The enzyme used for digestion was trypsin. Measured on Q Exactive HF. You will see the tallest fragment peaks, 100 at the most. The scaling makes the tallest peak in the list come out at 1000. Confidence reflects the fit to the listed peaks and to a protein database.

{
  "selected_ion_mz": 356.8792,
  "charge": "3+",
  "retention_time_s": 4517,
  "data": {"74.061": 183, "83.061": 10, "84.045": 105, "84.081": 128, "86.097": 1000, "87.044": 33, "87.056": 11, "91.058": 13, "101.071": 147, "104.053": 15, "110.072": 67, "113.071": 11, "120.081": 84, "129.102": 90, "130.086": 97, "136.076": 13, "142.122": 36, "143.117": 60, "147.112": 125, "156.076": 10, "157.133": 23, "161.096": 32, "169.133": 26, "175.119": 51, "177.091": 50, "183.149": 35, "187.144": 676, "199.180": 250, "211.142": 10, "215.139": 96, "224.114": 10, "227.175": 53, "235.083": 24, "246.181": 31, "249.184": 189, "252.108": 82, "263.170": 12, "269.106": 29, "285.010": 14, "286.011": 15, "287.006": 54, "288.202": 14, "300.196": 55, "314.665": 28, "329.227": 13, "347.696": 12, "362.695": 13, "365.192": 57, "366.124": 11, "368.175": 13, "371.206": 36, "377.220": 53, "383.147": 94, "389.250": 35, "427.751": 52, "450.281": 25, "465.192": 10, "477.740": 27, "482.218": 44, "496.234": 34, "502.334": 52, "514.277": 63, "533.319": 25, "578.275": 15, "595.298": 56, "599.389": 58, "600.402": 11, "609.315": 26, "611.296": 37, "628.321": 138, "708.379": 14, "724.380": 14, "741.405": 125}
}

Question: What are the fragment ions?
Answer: 147.112 [y1 +K], 74.061 [y1(2+)], 246.181 [y2 +V], 377.220 [y3 +M], 514.277 [y4 +H], 628.321 [y5 +N], 314.665 [y5(2+)], 741.405 [y6 +L], 371.206 [y6(2+)], 427.751 [y7(2+) +L], 215.139 [b2 +TL], 129.102 [y1-H2O], 130.086 [y1-NH3], 611.296 [y5-NH3], 724.380 [y6-NH3], 362.695 [y6-NH3(2+)], 187.144 [a2], 199.180 [internal-LL-CO], 224.114 [internal-NH-CO], 227.175 [internal-LL], 252.108 [internal-NH], 269.106 [internal-HM], 365.192 [internal-LNH], 368.175 [internal-HMV], 383.147 [internal-NHM], 482.218 [internal-NHMV], 496.234 [internal-LNHM], 84.081 [imm. K-NH3], 86.097 [imm. L/I], 87.056 [imm. N], 104.053 [imm. M], 110.072 [imm. H]

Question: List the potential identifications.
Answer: TLLLNHMVK - 99%

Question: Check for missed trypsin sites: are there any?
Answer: No missed sites.

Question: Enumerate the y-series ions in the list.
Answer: y1, y2, y3, y4, y5, y6 and y7.

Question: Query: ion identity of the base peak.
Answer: For m/z 86.097, the assignment is imm. L/I: the immonium ion of leucine or isoleucine.

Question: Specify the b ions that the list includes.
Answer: b2.